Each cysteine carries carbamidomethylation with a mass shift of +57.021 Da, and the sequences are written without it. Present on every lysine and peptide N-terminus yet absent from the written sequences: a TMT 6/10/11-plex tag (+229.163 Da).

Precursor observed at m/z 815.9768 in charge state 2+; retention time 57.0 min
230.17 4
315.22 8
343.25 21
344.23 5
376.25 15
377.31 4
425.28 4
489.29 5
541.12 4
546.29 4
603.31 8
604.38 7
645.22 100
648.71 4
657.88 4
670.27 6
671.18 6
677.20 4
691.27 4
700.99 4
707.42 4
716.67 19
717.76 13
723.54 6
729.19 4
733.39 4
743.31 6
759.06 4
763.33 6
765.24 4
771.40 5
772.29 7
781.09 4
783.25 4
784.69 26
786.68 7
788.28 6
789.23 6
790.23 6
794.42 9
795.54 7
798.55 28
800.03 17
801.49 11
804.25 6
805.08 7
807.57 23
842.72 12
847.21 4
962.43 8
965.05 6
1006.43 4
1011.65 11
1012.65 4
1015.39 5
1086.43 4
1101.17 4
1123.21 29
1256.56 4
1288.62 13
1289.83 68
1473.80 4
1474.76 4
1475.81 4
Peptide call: LPPSCMIGGIK
P(correct): 0.99
Mass error: +2.4 ppm
Explained intensity: 34%
Cleavages seen: 7 of 10
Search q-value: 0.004
Protein: Inactive tyrosine-protein kinase PEAK1 (PEAK1, Q9H792)
Location: 192-202
Precursor neutral mass: 1629.939 Da
Order not fixed by the main ion series: P2-C5
Fragment annotation:
230.17 4 unknown
315.22 8 a1
343.25 21 b1
344.23 5 unknown
376.25 15 y1
377.31 4 y1 isotope
425.28 4 unknown
489.29 5 y2
541.12 4 unknown
546.29 4 y3
603.31 8 y4
604.38 7 unknown
645.22 100 y10++
648.71 4 unknown
657.88 4 unknown
670.27 6 unknown
671.18 6 unknown
677.20 4 unknown
691.27 4 unknown
700.99 4 unknown
707.42 4 unknown
716.67 19 y5
717.76 13 unknown
723.54 6 unknown
729.19 4 unknown
733.39 4 unknown
743.31 6 unknown
759.06 4 unknown
763.33 6 unknown
765.24 4 unknown
771.40 5 unknown
772.29 7 unknown
781.09 4 unknown
783.25 4 unknown
784.69 26 b5
786.68 7 unknown
788.28 6 unknown
789.23 6 unknown
790.23 6 unknown
794.42 9 unknown
795.54 7 unknown
798.55 28 unknown
800.03 17 unknown
801.49 11 unknown
804.25 6 unknown
805.08 7 unknown
807.57 23 unknown
842.72 12 unknown
847.21 4 unknown
962.43 8 unknown
965.05 6 unknown
1006.43 4 unknown
1011.65 11 unknown
1012.65 4 unknown
1015.39 5 unknown
1086.43 4 unknown
1101.17 4 unknown
1123.21 29 unknown
1256.56 4 unknown
1288.62 13 y10
1289.83 68 unknown
1473.80 4 unknown
1474.76 4 unknown
1475.81 4 unknown

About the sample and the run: Derived from Homo sapiens. Conditions of this sample: material: cells (streptavidin-enriched proximity-labeled proteins); genotype: doxycycline-inducible AT1R-APEX overexpression; extract: biotin-streptavidin enrichment; method: TMT multiplexed labeling, Orbitrap. Cleaved with trypsin. Ions fragmented via CID. The fragment scans are low resolution (about ±0.5 m/z).